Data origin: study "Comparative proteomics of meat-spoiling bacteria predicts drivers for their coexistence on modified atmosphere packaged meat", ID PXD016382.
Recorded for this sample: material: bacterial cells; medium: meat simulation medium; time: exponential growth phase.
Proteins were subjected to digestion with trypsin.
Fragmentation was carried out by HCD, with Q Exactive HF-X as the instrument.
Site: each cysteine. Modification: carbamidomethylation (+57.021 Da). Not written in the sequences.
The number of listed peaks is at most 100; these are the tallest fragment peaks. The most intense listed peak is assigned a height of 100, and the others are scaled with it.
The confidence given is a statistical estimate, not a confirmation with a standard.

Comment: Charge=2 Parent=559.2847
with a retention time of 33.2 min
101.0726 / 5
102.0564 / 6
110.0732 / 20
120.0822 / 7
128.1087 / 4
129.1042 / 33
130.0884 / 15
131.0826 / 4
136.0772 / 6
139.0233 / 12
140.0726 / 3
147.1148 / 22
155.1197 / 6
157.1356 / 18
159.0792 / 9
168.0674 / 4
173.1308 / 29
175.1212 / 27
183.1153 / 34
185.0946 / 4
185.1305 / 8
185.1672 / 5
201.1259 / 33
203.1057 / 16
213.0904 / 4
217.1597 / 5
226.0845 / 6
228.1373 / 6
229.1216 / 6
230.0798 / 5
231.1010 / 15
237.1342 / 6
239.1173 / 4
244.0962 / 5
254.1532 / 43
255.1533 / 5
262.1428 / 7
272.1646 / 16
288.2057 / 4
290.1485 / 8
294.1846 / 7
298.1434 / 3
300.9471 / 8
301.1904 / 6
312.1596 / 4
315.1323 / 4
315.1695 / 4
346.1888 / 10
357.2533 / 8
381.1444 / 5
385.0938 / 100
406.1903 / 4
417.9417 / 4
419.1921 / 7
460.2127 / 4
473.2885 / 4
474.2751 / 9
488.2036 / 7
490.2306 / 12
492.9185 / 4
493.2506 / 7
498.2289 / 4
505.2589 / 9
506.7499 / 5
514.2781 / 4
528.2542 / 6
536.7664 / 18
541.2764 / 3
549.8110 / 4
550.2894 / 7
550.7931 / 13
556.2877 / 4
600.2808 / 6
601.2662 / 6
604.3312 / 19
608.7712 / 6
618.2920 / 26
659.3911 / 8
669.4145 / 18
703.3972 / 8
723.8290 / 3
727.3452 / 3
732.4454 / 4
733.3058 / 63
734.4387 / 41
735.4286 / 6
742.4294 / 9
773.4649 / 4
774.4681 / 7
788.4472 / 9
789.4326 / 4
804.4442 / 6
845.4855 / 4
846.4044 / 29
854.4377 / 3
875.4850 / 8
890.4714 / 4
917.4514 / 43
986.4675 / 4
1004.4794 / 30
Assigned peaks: 917.4514 is y(8), 254.1532 is b(3)-18, 183.1153 is b(2)-18, 201.1259 is b(2), 1004.4794 is y(9), 173.1308 is a(2), 846.4044 is y(7), 175.1212 is y(1), 618.2920 is y(5), 272.1646 is b(3), 490.2306 is y(4), 290.1485 is y(2), 419.1921 is y(3), 601.2662 is y(5)-17, 600.2808 is y(5)-18, 102.0564 is Imm-E, 101.0726 is Imm-Q, 315.1323 is internal-DQA, 986.4675 is y(9)-18
Assignment: LSAIDQAEDR - near certain
Mods: none
Molecular formula: C45H76N14O19
Monoisotopic mass: 1116.5411 Da
Backbone bonds with an ion: 8 of 9
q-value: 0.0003
Observed mass: 1116.555 Da
Stretches of unproven order: I4-D5